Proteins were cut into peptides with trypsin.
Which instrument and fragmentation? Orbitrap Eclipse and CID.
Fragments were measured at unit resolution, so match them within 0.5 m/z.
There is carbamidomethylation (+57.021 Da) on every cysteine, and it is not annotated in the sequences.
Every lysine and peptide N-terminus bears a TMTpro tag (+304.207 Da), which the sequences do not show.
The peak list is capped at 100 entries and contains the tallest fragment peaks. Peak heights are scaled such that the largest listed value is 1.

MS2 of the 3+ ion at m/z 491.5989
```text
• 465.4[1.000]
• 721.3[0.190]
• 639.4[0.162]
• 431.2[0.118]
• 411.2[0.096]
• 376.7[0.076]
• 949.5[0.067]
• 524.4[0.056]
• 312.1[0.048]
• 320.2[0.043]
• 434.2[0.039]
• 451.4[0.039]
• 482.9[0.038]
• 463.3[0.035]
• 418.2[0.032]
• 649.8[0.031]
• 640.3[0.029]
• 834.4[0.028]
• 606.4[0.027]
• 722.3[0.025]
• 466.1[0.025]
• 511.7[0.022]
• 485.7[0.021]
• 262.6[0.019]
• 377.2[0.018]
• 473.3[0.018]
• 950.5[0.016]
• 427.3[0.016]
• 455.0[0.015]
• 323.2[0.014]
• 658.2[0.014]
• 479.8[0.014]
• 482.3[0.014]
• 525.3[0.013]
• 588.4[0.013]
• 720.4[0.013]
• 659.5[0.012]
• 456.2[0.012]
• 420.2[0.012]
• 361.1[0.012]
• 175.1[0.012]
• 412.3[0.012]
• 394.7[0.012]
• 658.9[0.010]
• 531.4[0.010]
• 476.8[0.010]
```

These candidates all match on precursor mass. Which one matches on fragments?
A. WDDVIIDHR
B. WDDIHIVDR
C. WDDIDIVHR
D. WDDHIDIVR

Chosen: C (WDDIDIVHR).

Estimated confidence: secure
Fragment ions: b3+ (721.3), y5+ (639.4), y3+ (411.2), y6++ (376.7), b5+ (949.5), y4+ (524.4), y2+ (312.1), y5++ (320.2), y7++ (434.2), y8-H2O++ (482.9), a1+ (463.3), b8++ (649.8), y5+ M+1 (640.3), b4+ (834.4), b2+ (606.4), b3+ M+1 (722.3), prec-H2O+++ (485.7), b5+ M+1 (950.5), y4+ M+1 (525.3), y3+ M+1 (412.3)